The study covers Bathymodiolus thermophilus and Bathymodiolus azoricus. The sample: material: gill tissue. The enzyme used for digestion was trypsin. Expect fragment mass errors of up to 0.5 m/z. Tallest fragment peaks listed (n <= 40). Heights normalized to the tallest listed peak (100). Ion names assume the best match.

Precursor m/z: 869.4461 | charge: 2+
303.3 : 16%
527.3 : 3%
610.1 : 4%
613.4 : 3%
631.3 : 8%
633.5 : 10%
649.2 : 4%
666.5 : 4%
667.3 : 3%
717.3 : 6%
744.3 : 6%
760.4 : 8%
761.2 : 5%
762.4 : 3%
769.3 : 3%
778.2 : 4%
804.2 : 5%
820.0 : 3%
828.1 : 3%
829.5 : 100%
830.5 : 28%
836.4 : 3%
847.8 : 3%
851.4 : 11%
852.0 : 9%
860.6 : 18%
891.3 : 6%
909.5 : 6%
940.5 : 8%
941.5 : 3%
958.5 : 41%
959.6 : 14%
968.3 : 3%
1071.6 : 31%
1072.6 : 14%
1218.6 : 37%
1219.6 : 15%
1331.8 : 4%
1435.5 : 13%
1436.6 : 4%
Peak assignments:
mz,ion
303.3,y2
633.5,y5
829.5,y7
958.5,y8
1071.6,y9
1218.6,y10
610.1,y10²⁺
1331.8,y11
666.5,y11²⁺
760.4,y13²⁺
804.2,y14²⁺
667.3,b6
909.5,b8
940.5,y8-H2O
527.3,y9-H2O²⁺
649.2,b6-H2O
860.6,precursor-H2O²⁺
830.5,y7 13C
959.6,y8 13C
1072.6,y9 13C
1219.6,y10 13C
Top hit: MSSTLFLEPVSQDKR
Est. probability: 0.99
Modifications: none
Error: +0.5 ppm
Share of listed intensity explained: 79%
Precursor neutral mass: 1736.878 Da
Order taken from the database: S3-T4, P9-V10, S11-D13, K14-R15